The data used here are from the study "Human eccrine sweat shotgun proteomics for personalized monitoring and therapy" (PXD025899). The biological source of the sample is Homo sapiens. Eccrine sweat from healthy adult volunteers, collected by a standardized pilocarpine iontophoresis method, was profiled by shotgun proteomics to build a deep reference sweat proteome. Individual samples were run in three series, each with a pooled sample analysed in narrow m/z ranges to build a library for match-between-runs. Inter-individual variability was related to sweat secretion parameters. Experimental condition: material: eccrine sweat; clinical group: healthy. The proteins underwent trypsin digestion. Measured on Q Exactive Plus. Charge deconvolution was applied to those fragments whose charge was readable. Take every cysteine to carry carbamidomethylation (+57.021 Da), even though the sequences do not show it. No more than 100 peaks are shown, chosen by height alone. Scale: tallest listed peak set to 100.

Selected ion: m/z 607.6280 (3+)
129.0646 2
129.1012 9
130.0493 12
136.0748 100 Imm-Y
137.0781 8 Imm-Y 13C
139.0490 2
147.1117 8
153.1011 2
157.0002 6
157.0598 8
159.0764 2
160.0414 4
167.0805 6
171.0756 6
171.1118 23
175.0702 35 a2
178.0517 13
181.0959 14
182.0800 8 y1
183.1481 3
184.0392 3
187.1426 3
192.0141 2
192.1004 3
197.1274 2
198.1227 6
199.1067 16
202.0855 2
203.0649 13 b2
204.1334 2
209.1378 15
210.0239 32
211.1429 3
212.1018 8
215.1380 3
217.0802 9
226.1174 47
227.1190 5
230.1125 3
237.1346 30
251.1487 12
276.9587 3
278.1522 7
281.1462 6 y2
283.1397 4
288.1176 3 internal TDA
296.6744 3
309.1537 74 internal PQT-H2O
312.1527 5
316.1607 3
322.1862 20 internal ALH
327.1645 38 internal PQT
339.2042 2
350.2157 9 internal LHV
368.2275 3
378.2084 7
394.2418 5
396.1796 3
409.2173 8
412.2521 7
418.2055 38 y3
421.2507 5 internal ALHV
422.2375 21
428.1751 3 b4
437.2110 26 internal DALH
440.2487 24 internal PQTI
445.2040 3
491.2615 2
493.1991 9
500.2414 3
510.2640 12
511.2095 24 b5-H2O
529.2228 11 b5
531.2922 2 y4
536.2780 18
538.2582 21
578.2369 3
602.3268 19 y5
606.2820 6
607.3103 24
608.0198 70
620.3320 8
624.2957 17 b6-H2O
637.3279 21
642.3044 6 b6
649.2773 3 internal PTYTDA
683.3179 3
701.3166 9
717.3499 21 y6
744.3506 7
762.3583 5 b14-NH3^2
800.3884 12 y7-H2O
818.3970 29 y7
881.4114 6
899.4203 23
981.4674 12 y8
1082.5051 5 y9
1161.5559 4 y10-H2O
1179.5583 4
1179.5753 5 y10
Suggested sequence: DSPQTIPTYTDALHVY, 0.99
Modified residues: none
Chemical formula: C82H121N19O28
Precursor error: -0.4 ppm
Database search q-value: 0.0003
Observed mass: 1819.862 Da
Peptide ends: one end was not made by the enzyme
Order taken from the database: D1-S2, P3-Q4